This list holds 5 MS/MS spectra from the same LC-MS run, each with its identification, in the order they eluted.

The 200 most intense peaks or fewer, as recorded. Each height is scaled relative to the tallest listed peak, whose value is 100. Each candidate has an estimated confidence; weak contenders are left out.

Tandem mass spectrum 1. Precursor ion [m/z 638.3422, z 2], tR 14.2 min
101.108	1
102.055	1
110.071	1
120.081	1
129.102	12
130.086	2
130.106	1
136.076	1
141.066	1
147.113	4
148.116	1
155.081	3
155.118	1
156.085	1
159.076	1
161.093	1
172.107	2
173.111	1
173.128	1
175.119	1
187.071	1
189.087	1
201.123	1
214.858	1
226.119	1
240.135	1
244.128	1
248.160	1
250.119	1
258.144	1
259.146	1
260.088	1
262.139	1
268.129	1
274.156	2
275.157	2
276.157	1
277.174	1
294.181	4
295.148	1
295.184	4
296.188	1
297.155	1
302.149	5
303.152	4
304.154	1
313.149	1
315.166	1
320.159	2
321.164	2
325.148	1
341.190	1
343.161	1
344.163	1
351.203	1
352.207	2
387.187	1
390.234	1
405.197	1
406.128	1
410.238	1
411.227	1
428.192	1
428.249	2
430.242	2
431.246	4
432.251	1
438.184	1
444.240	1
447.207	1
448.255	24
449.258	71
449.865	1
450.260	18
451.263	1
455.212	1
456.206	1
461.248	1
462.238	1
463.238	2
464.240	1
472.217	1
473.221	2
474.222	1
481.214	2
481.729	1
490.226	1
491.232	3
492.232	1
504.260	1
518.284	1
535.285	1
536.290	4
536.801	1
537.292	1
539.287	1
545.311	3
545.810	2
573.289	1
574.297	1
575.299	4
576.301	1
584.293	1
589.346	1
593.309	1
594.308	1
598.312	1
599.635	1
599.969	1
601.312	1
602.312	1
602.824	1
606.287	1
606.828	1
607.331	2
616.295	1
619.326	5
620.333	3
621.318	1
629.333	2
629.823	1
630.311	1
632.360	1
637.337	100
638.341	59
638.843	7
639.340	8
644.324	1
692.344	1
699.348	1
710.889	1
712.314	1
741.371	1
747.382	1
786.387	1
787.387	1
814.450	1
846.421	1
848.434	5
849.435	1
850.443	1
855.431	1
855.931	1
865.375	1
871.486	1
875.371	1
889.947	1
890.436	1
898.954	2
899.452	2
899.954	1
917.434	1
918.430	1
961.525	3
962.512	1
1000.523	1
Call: ADKITDKVEEK
ID confidence: very likely, 90%
Chemical formula: C54H94N14O21
Peaks accounted for:
| m/z | ion |
|---|---|
| 147.113 | y1 |
| 276.157 | y2 |
| 405.197 | y3 |
| 632.360 | y5 |
| 747.382 | y6 |
| 848.434 | y7 |
| 961.525 | y8 |
| 545.311 | y9^2 |
| 602.824 | y10^2 |
| 187.071 | b2 |
| 315.166 | b3 |
| 428.249 | b4 |
| 644.324 | b6 |
| 871.486 | b8 |
| 1000.523 | b9 |
| 129.102 | y1-H2O |
| 130.086 | y1-NH3 |
| 258.144 | y2-H2O |
| 387.187 | y3-H2O |
| 536.801 | y9-NH3^2 |
| 297.155 | b3-H2O |
| 410.238 | b4-H2O |
| 411.227 | b4-NH3 |
| 159.076 | a2 |
| 629.333 | prec-H2O^2 |
| 629.823 | prec-NH3^2 |
| 638.341 | prec^2 |
| 101.108 | immonium K |
| 102.055 | immonium E |
| 130.106 | y1-H2O+i |
| 148.116 | y1+i |
| 259.146 | y2-H2O+i |
| 545.810 | y9^2+i |
| 638.843 | prec^2+i |
| 639.340 | prec^2+2i |
| 849.435 | y7+i |
| 850.443 | y7+2i |

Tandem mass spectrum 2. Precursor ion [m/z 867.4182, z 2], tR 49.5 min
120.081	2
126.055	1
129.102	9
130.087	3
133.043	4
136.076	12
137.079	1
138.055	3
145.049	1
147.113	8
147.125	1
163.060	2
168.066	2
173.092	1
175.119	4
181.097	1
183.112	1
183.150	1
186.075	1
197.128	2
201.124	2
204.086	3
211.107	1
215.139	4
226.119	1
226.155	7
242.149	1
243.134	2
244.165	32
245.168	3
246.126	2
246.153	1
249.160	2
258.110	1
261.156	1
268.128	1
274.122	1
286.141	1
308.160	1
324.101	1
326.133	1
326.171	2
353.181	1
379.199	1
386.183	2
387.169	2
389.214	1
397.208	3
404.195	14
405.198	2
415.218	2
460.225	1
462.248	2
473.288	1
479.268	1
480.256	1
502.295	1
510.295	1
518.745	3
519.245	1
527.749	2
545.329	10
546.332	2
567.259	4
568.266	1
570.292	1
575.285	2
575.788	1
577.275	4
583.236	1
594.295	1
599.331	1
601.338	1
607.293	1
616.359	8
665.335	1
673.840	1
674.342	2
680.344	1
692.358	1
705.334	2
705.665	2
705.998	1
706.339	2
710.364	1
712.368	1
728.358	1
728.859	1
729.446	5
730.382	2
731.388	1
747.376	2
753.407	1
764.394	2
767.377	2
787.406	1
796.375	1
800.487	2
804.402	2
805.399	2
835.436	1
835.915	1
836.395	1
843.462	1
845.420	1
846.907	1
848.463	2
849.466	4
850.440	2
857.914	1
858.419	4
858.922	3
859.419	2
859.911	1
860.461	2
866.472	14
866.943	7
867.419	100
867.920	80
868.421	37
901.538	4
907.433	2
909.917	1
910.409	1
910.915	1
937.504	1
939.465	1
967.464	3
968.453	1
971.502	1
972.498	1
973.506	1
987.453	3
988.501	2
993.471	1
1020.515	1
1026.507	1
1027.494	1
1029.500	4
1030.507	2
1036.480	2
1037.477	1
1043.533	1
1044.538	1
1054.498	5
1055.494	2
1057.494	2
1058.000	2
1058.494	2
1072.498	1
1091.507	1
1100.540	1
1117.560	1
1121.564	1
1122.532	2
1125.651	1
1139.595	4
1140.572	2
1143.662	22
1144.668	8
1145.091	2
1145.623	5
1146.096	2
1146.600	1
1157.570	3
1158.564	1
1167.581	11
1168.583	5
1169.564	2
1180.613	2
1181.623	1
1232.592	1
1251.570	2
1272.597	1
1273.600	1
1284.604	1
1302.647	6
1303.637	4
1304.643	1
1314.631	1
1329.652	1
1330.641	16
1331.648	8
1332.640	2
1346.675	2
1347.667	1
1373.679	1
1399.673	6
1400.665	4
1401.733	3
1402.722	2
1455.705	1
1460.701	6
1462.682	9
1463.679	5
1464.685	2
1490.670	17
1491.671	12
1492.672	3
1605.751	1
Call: AAYRDGLGYSLYC[+57.0215]PK
ID confidence: near certain, 99%
Chemical formula: C78H116N20O23S; From protein: Cytochrome b-c1 complex subunit 2, mitochondrial (100124277, A0A7M6UFT2); Protein's organism: Nasonia vitripennis
Peaks accounted for:
| m/z | ion |
|---|---|
| 147.113 | y1 |
| 244.165 | y2 |
| 404.195 | y3 |
| 567.259 | y4 |
| 680.344 | y5 |
| 767.377 | y6 |
| 987.453 | y8 |
| 1100.540 | y9 |
| 1157.570 | y10 |
| 1272.597 | y11 |
| 796.375 | y13^2 |
| 462.248 | b4 |
| 577.275 | b5 |
| 747.376 | b7 |
| 804.402 | b8 |
| 967.464 | b9 |
| 1054.498 | b10 |
| 527.749 | b10^2 |
| 1167.581 | b11 |
| 1330.641 | b12 |
| 1490.670 | b13 |
| 129.102 | y1-H2O |
| 130.087 | y1-NH3 |
| 226.155 | y2-H2O |
| 386.183 | y3-H2O |
| 387.169 | y3-NH3 |
| 706.339 | y12-NH3^2 |
| 1036.480 | b10-H2O |
| 518.745 | b10-H2O^2 |
| 575.285 | b11-H2O^2 |
| 939.465 | a9 |
| 1302.647 | a12 |
| 1462.682 | a13 |
| 858.419 | prec-H2O^2 |
| 867.419 | prec^2 |
| 183.112 | internal SL-H2O |
| 201.124 | internal SL |
| 286.141 | internal DGL |
| 324.101 | internal YC[+57.0215] |
| 133.043 | immonium C(cam) |
| 136.076 | immonium Y |
| 137.079 | immonium Y+i |
| 245.168 | y2+i |
| 405.198 | y3+i |
| 519.245 | b10-H2O^2+i |
| 568.266 | y4+i |
| 575.788 | b11-H2O^2+i |
| 805.399 | b8+i |
| 858.922 | prec-H2O^2+i |
| 859.419 | prec-H2O^2+2i |
| 867.920 | prec^2+i |
| 868.421 | prec^2+2i |
| 1037.477 | b10-H2O+i |
| 1055.494 | b10+i |
| 1158.564 | y10+i |
| 1168.583 | b11+i |
| 1273.600 | y11+i |
| 1331.648 | b12+i |
| 1332.640 | b12+2i |
| 1463.679 | a13+i |
| 1464.685 | a13+2i |
| 1491.671 | b13+i |
| 1492.672 | b13+2i |

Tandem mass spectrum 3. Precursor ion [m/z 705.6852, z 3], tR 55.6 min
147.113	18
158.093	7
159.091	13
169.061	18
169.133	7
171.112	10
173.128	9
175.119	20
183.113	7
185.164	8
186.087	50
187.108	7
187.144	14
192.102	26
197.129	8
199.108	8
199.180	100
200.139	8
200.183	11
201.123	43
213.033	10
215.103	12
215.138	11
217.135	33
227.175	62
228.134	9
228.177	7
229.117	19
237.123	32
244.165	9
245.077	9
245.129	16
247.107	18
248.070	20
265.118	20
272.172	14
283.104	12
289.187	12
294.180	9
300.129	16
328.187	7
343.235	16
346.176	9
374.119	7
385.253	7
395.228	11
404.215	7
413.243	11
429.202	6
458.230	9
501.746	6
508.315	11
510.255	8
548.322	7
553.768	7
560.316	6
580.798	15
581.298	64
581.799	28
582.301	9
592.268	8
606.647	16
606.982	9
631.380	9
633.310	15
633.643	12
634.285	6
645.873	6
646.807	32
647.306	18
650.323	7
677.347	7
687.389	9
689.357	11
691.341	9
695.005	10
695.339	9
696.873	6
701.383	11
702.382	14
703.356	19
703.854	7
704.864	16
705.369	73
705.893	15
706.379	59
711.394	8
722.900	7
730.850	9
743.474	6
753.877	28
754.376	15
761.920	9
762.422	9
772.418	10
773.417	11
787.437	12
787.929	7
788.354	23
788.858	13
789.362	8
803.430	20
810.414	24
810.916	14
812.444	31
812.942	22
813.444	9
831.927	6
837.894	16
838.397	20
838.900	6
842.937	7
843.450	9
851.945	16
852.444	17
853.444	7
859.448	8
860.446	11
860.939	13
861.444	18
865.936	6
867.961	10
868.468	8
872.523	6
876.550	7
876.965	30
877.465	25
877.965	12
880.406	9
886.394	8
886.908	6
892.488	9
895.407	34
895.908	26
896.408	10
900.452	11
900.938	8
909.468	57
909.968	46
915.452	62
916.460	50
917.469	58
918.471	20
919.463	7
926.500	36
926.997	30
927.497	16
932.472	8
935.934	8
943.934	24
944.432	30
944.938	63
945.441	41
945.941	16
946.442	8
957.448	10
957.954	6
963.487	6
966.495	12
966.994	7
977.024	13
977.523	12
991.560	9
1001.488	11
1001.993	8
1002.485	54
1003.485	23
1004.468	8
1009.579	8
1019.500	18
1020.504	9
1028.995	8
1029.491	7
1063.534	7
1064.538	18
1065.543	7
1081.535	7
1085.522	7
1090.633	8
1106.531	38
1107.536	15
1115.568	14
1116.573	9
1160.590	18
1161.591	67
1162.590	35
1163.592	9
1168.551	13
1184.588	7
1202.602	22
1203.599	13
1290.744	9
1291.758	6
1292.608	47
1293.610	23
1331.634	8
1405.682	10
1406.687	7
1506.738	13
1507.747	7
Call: LLVDVDEESLSPEEQKER
ID confidence: near certain, 99%
Chemical formula: C89H147N23O36
Peaks accounted for:
| m/z | ion |
|---|---|
| 175.119 | y1 |
| 560.316 | y4 |
| 689.357 | y5 |
| 915.452 | y7 |
| 458.230 | y7^2 |
| 1002.485 | y8 |
| 501.746 | y8^2 |
| 1115.568 | y9 |
| 1202.602 | y10 |
| 1331.634 | y11 |
| 730.850 | y12^2 |
| 788.354 | y13^2 |
| 837.894 | y14^2 |
| 895.407 | y15^2 |
| 944.938 | y16^2 |
| 1001.488 | y17^2 |
| 227.175 | b2 |
| 158.093 | y1-NH3 |
| 1184.588 | y10-H2O |
| 886.394 | y15-H2O^2 |
| 935.934 | y16-H2O^2 |
| 199.180 | a2 |
| 328.187 | internal LVD |
| 374.119 | internal DEE |
| 200.183 | a2+i |
| 228.177 | b2+i |
| 788.858 | y13^2+i |
| 789.362 | y13^2+2i |
| 838.397 | y14^2+i |
| 838.900 | y14^2+2i |
| 895.908 | y15^2+i |
| 896.408 | y15^2+2i |
| 916.460 | y7+i |
| 917.469 | y7+2i |
| 918.471 | y7+3i |
| 945.441 | y16^2+i |
| 945.941 | y16^2+2i |
| 946.442 | y16^2+3i |
| 1001.993 | y17^2+i |
| 1003.485 | y8+i |
| 1116.573 | y9+i |
| 1203.599 | y10+i |

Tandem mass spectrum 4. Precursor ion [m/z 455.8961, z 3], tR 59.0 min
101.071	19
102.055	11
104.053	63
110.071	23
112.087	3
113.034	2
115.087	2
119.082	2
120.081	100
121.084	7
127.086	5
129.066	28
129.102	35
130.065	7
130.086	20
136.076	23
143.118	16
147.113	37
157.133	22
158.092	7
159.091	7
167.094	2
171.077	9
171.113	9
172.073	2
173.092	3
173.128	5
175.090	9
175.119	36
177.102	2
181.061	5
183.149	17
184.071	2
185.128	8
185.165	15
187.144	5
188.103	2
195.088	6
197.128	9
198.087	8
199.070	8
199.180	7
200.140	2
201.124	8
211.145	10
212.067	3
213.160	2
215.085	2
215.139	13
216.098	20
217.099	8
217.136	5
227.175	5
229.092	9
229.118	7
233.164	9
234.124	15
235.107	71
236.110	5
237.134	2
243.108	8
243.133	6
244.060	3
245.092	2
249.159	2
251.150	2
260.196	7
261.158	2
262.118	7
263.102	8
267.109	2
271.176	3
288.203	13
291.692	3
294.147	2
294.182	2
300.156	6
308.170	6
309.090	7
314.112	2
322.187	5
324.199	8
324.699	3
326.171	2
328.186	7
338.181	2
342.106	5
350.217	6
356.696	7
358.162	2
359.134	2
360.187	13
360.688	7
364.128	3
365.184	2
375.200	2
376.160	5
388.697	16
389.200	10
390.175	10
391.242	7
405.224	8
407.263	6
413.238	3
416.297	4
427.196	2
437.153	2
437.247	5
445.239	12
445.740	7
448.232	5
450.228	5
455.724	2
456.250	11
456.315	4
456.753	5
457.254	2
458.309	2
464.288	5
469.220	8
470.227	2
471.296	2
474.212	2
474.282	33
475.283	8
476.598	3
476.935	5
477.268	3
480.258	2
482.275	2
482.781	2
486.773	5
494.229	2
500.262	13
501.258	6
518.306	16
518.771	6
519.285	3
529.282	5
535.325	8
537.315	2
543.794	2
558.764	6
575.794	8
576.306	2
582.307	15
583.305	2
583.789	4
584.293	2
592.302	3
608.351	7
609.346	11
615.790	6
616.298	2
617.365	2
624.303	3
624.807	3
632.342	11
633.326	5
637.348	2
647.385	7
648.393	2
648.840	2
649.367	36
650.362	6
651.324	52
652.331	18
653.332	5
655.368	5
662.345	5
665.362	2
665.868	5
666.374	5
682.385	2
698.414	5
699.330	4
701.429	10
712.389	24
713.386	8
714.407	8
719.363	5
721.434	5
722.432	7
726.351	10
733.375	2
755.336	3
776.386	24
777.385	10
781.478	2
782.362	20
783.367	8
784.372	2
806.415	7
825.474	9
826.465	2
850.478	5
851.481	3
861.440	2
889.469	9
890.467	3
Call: TNNFLGHLM[+15.9949]FR
ID confidence: near certain, 99%
Chemical formula: C61H92N18O16S; From protein: Laminin subunit alpha (A0A7M7Q8R6); Protein's organism: Nasonia vitripennis
Peaks accounted for:
| m/z | ion |
|---|---|
| 175.119 | y1 |
| 322.187 | y2 |
| 469.220 | y3 |
| 582.307 | y4 |
| 719.363 | y5 |
| 360.187 | y5^2 |
| 776.386 | y6 |
| 388.697 | y6^2 |
| 889.469 | y7 |
| 445.239 | y7^2 |
| 518.771 | y8^2 |
| 575.794 | y9^2 |
| 216.098 | b2 |
| 158.092 | y1-NH3 |
| 405.224 | y3-CH4SO |
| 518.306 | y4-CH4SO |
| 655.368 | y5-CH4SO |
| 328.186 | y5-CH4SO^2 |
| 712.389 | y6-CH4SO |
| 356.696 | y6-CH4SO^2 |
| 413.238 | y7-CH4SO^2 |
| 486.773 | y8-CH4SO^2 |
| 543.794 | y9-CH4SO^2 |
| 624.303 | y10-NH3^2 |
| 198.087 | b2-H2O |
| 199.070 | b2-NH3 |
| 188.103 | a2 |
| 308.170 | internal LGH |
| 375.200 | internal NFL |
| 376.160 | internal NNF |
| 104.053 | immonium M |
| 110.071 | immonium H |
| 112.087 | immonium R-NH3 |
| 120.081 | immonium F |
| 121.084 | immonium F+i |
| 360.688 | y5^2+i |
| 389.200 | y6^2+i |
| 445.740 | y7^2+i |
| 470.227 | y3+i |
| 583.305 | y4+i |
| 624.807 | y10-NH3^2+i |
| 713.386 | y6-CH4SO+i |
| 777.385 | y6+i |
| 890.467 | y7+i |
Probably mixed in: VALDLEIAAYRK, charge 3, m/z 454.60; its peaks: y1 147.113, b2 171.113, y4 537.315, y5 608.351, y6 721.434, b8 825.474, y7 850.478

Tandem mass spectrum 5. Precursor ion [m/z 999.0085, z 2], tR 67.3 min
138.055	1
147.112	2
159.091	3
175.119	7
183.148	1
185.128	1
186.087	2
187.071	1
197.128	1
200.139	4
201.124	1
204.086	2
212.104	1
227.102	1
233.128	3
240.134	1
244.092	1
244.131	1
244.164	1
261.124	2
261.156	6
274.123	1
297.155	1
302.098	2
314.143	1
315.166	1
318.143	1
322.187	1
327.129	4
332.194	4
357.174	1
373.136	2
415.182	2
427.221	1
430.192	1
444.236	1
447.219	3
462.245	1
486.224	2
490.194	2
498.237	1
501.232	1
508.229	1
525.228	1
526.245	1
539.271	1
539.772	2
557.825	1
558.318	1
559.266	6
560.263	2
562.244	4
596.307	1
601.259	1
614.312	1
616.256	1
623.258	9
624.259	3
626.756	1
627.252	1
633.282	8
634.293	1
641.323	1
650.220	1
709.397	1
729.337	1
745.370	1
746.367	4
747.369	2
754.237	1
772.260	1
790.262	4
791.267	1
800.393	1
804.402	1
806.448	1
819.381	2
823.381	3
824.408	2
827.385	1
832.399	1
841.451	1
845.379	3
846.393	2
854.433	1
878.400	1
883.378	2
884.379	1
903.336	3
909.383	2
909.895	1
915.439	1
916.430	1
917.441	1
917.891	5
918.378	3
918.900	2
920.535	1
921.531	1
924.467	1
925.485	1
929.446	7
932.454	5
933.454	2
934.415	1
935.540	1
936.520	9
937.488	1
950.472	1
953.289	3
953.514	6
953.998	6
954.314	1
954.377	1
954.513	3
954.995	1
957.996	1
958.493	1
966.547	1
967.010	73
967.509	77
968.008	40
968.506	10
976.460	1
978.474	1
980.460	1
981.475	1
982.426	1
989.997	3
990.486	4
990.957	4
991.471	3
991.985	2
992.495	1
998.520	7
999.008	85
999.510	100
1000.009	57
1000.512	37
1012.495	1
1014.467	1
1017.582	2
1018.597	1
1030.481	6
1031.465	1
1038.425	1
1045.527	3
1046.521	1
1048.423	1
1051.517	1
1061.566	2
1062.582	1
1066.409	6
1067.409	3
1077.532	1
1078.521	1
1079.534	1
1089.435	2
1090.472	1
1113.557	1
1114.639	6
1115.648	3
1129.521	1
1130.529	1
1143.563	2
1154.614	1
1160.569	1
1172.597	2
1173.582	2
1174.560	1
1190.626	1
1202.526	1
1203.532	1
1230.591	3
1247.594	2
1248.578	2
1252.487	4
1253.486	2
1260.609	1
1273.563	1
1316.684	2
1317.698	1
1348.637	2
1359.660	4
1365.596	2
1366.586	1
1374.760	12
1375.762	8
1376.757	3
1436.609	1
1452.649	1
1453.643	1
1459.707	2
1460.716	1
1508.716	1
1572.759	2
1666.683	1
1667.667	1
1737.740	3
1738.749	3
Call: M[+15.9949]FGRDPYPPPPPPPFLR
ID confidence: very likely, 90%
Chemical formula: C96H137N23O22S
Peaks accounted for:
| m/z | ion |
|---|---|
| 175.119 | y1 |
| 920.535 | y8 |
| 1017.582 | y9 |
| 1114.639 | y10 |
| 557.825 | y10^2 |
| 1374.760 | y12 |
| 925.485 | y16^2 |
| 508.229 | b4 |
| 623.258 | b5 |
| 883.378 | b7 |
| 709.397 | y6-NH3 |
| 806.448 | y7-NH3 |
| 444.236 | b4-CH4SO |
| 559.266 | b5-CH4SO |
| 819.381 | b7-CH4SO |
| 916.430 | b8-CH4SO |
| 967.010 | prec-CH4SO^2 |
| 989.997 | prec-H2O^2 |
| 990.486 | prec-NH3^2 |
| 999.008 | prec^2 |
| 624.259 | b5+i |
| 884.379 | b7+i |
| 917.441 | b8-CH4SO+i |
| 921.531 | y8+i |
| 967.509 | prec-CH4SO^2+i |
| 968.008 | prec-CH4SO^2+2i |
| 968.506 | prec-CH4SO^2+3i |
| 999.510 | prec^2+i |
| 1000.009 | prec^2+2i |
| 1000.512 | prec^2+3i |
| 1115.648 | y10+i |
| 1375.762 | y12+i |
| 1376.757 | y12+2i |
Probably mixed in: YPGGDC[+57.0215]TSDIWLADDAKN, charge 2, m/z 999.43; its peaks: b2 261.124, y2 261.156, b3 318.143, y3 332.194, y4 447.219, b5 490.194, y5 562.244, y6 633.282, b6 650.220, y7 746.367, y8 932.454, y9 1045.527, b10 1066.409, y11 1247.594, b11 1252.487, y12 1348.637, b13 1436.609, y16 1737.740

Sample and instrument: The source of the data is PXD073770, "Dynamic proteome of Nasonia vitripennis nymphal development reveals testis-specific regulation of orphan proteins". Species: Nasonia vitripennis. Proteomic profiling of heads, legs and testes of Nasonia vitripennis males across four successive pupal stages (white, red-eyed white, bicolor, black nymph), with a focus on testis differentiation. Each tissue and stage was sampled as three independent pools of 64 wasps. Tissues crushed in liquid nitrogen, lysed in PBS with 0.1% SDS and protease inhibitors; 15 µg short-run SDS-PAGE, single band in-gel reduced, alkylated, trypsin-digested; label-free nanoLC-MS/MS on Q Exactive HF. Proteins were digested with trypsin. MS instrument: Q Exactive HF.